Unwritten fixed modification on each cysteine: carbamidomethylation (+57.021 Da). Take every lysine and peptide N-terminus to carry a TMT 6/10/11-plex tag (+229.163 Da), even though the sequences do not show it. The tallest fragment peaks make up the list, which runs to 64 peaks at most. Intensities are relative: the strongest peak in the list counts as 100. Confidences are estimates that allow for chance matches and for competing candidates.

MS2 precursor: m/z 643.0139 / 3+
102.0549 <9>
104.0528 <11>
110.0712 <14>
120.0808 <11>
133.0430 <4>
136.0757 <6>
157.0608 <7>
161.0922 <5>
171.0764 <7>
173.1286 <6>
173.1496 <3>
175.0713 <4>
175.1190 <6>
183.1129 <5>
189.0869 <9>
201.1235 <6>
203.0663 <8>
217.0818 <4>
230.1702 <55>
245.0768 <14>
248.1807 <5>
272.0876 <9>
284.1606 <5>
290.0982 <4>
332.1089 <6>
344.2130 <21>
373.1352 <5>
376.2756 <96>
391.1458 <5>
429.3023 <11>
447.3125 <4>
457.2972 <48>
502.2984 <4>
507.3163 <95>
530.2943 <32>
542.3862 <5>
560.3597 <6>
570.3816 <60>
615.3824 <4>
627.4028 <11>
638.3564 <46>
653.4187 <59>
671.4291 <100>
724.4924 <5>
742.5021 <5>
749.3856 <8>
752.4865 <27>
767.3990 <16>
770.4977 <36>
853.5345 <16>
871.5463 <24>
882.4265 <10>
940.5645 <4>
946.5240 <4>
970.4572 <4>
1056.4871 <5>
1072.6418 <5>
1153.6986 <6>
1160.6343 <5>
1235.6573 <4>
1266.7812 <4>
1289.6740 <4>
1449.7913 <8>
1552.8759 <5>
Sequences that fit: {"NLLTVTSSDEMMK": "99%"}
PTMs: only the fixed ones | Formula: C76[13C]8H145N17[15N]2O27S2 | Precursor mass error: -0.5 ppm | Explained intensity: 84% | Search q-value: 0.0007 | Taxon: Homo sapiens | Precursor neutral mass: 1926.020 Da
Annotation: 102.0549 imm(E), 104.0528 imm(M), 157.0608 int. SS-H2O, 161.0922 int. TS-CO, 171.0764 int. TS-H2O, 173.1286 int. TV-CO, 175.0713 int. SS, 183.1129 int. TV-H2O, 189.0869 int. TS, 201.1235 int. TV, 203.0663 int. SD, 217.0818 int. DE-CO, 230.1702 whole tag, 245.0768 int. DE, 272.0876 int. SSD-H2O, 290.0982 int. SSD, 332.1089 int. SDE, 344.2130 b1, 376.2756 y1, 391.1458 int. TSSD, 429.3023 a2, 457.2972 b2, 507.3163 y2, 542.3862 a3, 570.3816 b3, 638.3564 y3, 653.4187 b4-H2O, 671.4291 b4, 742.5021 a5, 749.3856 y4-H2O, 752.4865 b5-H2O, 767.3990 y4, 770.4977 b5, 853.5345 b6-H2O, 871.5463 b6, 882.4265 y5, 940.5645 b7-H2O, 1056.4871 y7, 1160.6343 b9, 1289.6740 b10

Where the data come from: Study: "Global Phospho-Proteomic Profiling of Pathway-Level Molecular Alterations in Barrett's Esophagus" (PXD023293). The sample was prepared from Homo sapiens. Recorded for this sample: material: esophageal biopsy; multiplexed: Barrett's esophagus, paired adjacent normal and non-Barrett's control biopsies. The proteins underwent trypsin digestion. Instrument for these spectra: Q Exactive HF-X. These are deconvoluted peaks, so an ion of higher charge, the precursor included, can appear at its 1+ m/z.